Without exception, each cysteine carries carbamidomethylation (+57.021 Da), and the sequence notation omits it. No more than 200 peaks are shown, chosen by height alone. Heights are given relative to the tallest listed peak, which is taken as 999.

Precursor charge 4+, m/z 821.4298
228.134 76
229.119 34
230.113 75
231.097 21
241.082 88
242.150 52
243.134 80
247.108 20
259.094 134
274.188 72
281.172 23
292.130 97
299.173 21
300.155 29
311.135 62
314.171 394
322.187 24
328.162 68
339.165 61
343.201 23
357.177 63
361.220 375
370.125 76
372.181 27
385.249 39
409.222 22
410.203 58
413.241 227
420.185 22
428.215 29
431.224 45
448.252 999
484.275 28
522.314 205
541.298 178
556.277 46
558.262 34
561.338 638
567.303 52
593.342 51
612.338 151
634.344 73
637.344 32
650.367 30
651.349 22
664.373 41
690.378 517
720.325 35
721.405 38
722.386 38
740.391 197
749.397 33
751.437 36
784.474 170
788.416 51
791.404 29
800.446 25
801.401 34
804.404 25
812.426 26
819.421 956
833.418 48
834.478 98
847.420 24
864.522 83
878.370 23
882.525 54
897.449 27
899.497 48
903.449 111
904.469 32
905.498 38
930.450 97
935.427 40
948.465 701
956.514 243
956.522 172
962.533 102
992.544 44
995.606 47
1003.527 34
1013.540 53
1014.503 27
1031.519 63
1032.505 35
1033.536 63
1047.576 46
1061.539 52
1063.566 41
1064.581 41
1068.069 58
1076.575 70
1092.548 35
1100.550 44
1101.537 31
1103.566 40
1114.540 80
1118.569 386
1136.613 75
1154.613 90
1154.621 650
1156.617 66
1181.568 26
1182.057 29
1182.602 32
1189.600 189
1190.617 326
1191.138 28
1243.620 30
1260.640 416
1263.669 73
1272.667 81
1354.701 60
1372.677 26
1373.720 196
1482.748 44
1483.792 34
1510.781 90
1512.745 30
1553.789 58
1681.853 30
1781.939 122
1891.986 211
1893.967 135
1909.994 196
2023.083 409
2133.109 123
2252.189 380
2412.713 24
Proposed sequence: ALEVQAQYQTQLQSLAHLAAGLEEELSSVR
ID confidence: confident
Alternatives: -
Modifications: none
Calculated monoisotopic mass: 3281.6892 Da
Error: +0.3 ppm
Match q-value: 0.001
Neutral mass: 3281.690 Da
Interpreted peaks: y2 = 274.188, y3 = 361.220, y4 = 448.252, y5 = 561.338, y5(2+) = 281.172, y6 = 690.378, y7 = 819.421, y8 = 948.465, y9 = 1061.539, y10 = 1118.569, y11 = 1189.600, y14 = 1510.781, y15(2+) = 791.404, y17 = 1781.939, y18(3+) = 637.344, y21 = 2252.189, y22(2+) = 1190.617, y28(3+) = 1033.536, b3 = 314.171, b4 = 413.241, b5 = 541.298, b6 = 612.338, b7 = 740.391, b8 = 903.449, b9 = 1031.519, b11 = 1260.640, b12 = 1373.720, b17 = 1909.994, b18 = 2023.083, y4-NH3 = 431.224, y7-H2O = 801.401, y8-H2O = 930.450, y10-H2O = 1100.550, y10-NH3 = 1101.537, y20-H2O = 2133.109, y23-NH3(2+) = 1263.669, b7-H2O = 722.386, b9-NH3 = 1014.503, b10-H2O = 1114.540, b11-NH3 = 1243.620, b17-H2O = 1891.986, b18-NH3(2+) = 1003.527, int VQ = 228.134, int EV = 229.119, int QT = 230.113, int EE-CO = 231.097, int EE-H2O = 241.082, int QL = 242.150, int LE = 243.134, int EE = 259.094, int QY = 292.130, int VQA = 299.173, int GLE = 300.155, int LAH = 322.187, int QAQ = 328.162, int EVQ-H2O = 339.165, int EVQ = 357.177, int SLAH = 409.222, int QYQ = 420.185, int EVQA = 428.215

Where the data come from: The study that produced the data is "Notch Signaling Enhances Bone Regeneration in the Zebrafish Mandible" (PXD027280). The sample was sourced from Danio rerio. Homogenized mandible tissue protein (200 µg) digested by FASP with LysC and trypsin, C18 desalted; nanoUPLC 180 min reversed-phase gradient on Q Exactive HF, positive ESI, Top15 data-dependent HCD. The sample: material: regenerating mandible tissue. Proteolysis: trypsin. Analysis was carried out on Q Exactive HF. Peaks come from MaxQuant's processed lists, in which most multiply charged fragments are given as 1+.